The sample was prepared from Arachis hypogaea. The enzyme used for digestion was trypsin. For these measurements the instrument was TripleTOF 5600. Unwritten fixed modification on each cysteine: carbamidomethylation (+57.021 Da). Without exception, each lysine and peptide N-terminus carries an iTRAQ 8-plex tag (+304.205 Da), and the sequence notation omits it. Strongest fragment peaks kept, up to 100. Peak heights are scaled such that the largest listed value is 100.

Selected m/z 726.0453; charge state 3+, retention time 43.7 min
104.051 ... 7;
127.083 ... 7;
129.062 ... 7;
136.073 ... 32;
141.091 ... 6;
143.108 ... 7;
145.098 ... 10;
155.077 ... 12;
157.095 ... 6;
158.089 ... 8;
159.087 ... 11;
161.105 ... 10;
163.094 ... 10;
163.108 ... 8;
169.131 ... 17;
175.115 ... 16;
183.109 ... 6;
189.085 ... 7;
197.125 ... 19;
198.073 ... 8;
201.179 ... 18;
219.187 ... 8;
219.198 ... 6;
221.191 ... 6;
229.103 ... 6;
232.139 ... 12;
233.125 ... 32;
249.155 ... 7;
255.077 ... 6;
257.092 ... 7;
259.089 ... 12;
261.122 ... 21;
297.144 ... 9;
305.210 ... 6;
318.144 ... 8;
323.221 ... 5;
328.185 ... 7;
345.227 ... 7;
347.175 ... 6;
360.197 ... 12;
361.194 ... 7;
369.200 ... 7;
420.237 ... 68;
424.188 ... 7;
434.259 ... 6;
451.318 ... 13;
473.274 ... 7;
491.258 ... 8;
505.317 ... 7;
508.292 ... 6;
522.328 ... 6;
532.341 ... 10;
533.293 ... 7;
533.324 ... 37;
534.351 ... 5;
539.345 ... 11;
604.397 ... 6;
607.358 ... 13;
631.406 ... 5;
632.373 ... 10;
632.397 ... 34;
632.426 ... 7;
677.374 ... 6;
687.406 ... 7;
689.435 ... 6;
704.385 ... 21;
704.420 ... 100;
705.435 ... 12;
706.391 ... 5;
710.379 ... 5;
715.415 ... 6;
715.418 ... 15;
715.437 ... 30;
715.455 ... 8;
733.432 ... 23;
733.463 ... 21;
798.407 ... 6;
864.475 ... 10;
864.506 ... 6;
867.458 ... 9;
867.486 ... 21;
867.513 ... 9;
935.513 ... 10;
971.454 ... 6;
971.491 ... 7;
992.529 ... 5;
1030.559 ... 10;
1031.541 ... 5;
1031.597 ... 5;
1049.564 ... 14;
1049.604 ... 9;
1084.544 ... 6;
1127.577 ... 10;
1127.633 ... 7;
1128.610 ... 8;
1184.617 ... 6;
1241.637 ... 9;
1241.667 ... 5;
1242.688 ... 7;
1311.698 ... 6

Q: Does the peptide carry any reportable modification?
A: Negative.

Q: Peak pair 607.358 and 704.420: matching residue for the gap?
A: The spacing of 97.062 matches proline (P), whose residue mass is 97.053.

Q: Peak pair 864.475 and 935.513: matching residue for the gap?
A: The step is 71.038; alanine (A) has residue mass 71.037 and matches it.

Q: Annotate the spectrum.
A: y6 (704.420), b1 (420.237), b2 (533.324), b3 (632.397), Y immonium (136.073), b4-H2O (715.437), b4 (733.432), y7 (867.486), b8 (1049.564), y5 (607.358), y2 (232.139), b5 (864.475), y9 (1127.577), b6 (935.513), y11 (1241.637), y1-NH3 (158.089), int. GPY (318.144), y4-NH3 (491.258), b9-H2O (1128.610), M immonium (104.051), int. PVYL (473.274), int. PYY (424.188), y3 (345.227), y10 (1184.617), y4 (508.292), a3 (604.397), b7 (992.529), b8-H2O (1031.541)

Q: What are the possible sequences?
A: DLVTMAGGPYYPVYLGR
Probability: 99%

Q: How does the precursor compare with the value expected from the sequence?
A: theoretical_mz=726.0520; error=-9.2 ppm.

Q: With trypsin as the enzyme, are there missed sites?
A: Zero missed sites.

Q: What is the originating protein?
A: Peroxidase (Ahy_B06g085187, A0A444YTT6), residues 130 to 146.